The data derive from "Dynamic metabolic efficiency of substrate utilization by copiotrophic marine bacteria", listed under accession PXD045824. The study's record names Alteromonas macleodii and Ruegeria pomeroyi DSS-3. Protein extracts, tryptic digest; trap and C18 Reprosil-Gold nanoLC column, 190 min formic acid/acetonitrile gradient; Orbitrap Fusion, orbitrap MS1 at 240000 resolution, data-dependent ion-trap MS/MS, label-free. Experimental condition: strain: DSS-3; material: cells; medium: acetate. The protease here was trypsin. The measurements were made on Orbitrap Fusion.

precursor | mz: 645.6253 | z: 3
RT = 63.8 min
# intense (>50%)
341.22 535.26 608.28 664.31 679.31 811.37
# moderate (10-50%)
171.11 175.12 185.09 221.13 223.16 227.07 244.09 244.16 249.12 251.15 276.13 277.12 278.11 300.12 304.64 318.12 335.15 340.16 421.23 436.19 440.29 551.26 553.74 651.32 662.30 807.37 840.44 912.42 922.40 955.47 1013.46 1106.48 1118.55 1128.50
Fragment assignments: 175.12 (y1+ +R), 335.15 (y2+ +C(+57.02)), 436.19 (y3+ +T), 535.26 (y4+ +V), 664.31 (y5+ +E), 811.37 (y6+ +F), 912.42 (y7+ +T), 1013.46 (y8+ +T), 1128.50 (y9+ +D), 251.15 (b2+ +HL), 551.26 (b5+ +AND), 276.13 (b5++), 608.28 (b6+ +G), 304.64 (b6++), 679.31 (b7+ +A), 340.16 (b7++), 807.37 (b8+ +Q), 922.40 (b9+ +D), 318.12 (y2-NH3+), 662.30 (b7-NH3+), 1106.48 (b11-H2O+), 553.74 (b11-H2O++), 223.16 (a2+), 651.32 (a7+), 221.13 (internal-TF-CO), 244.09 (internal-QD), 249.12 (internal-TF), 277.12 (internal-FE)
First choice: HLANDGAQDTTFEVTC(+57.02)R (99%)
Modifications: carbamidomethylation on C16; Precursor error: -2.5 ppm; Cleavages seen: 13 of 16; Source protein: histidine kinase (SPO1947, Q5LS23); Position in protein: 73-89; Residues whose order the peaks leave open: H1-L2, A3-D5